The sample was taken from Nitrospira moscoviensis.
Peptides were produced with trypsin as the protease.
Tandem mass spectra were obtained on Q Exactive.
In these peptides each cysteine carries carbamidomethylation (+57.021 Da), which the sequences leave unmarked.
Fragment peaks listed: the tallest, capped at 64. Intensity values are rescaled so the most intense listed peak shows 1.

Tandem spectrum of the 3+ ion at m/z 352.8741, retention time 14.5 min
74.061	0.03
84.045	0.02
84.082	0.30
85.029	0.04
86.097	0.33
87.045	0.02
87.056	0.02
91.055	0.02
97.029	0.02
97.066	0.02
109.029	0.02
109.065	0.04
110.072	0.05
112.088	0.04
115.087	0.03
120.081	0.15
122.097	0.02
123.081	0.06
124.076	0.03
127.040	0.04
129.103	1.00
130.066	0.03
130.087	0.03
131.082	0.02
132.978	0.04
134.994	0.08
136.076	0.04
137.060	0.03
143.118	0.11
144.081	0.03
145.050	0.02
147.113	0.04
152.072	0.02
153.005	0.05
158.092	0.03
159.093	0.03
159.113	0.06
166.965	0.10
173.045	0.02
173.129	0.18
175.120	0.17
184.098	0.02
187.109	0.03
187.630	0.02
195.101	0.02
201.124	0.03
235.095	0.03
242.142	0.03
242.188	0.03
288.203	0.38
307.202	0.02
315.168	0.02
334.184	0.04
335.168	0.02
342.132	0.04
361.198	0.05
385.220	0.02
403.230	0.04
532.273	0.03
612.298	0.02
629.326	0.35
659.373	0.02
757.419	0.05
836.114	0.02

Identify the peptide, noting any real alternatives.
VSLKPEDLR
Match probability: 99%

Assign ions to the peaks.
84.05 is E-H2O immonium, 84.08 is K-NH3 immonium, 86.10 is L/I immonium, 112.09 is R-NH3 immonium, 158.09 is y1-NH3, 159.11 is a2, 175.12 is y1, 187.11 is b2, 288.20 is y2, 315.17 is y5 2+, 342.13 is internal PED, 385.22 is y3-H2O, 403.23 is y3, 532.27 is y4, 612.30 is y5-NH3, 629.33 is y5, 757.42 is y6